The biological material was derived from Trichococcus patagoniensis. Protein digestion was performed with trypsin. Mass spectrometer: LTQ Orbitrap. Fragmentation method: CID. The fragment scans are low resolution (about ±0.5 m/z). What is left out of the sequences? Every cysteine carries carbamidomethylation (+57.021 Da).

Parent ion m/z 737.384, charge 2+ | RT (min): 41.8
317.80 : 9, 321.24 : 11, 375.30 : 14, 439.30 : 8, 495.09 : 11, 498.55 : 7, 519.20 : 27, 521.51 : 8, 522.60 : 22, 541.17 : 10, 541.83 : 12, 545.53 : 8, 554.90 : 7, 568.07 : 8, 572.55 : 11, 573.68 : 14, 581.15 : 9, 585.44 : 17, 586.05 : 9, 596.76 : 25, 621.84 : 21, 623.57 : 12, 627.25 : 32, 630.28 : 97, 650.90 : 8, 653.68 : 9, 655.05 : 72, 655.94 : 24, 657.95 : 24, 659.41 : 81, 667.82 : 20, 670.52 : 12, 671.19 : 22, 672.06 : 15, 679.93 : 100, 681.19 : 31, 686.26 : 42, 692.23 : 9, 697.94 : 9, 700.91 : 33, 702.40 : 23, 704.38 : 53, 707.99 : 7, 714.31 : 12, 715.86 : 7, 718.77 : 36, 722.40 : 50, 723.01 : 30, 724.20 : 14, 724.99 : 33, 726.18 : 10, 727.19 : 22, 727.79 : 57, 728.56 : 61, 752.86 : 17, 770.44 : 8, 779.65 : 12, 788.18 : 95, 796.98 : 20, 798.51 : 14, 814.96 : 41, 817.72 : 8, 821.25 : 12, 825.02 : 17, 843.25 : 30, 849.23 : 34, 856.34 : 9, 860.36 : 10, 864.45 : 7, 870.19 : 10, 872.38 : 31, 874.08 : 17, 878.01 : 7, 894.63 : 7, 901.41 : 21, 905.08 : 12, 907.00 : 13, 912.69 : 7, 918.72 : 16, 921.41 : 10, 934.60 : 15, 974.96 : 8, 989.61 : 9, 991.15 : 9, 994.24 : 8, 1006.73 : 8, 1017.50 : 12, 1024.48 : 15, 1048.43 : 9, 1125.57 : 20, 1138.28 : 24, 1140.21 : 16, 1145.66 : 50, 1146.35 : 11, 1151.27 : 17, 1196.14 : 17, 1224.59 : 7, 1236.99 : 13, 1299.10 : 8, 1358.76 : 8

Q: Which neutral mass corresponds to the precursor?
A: 1472.753 Da, the result of (m/z minus 1.00728) times 2.

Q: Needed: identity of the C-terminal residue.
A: Residue: arginine (R).

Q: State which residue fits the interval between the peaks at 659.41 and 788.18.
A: The spacing of 128.77 matches glutamate (E), whose residue mass is 129.04.

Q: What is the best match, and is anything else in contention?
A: LTNPFLEPSWNR, probability 0.99

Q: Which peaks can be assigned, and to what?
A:
- 630.28: y10²⁺
- 659.41: y5
- 681.19: y11²⁺
- 686.26: b6
- 728.56: parent-H2O²⁺
- 770.44: y6-H2O
- 788.18: y6
- 901.41: y7
- 1048.43: y8
- 1145.66: y9

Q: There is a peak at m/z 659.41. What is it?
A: The peak at m/z 659.41 belongs to y5, i.e. the last 5 residues (PSWNR), charge 1+.

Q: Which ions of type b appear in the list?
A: b6.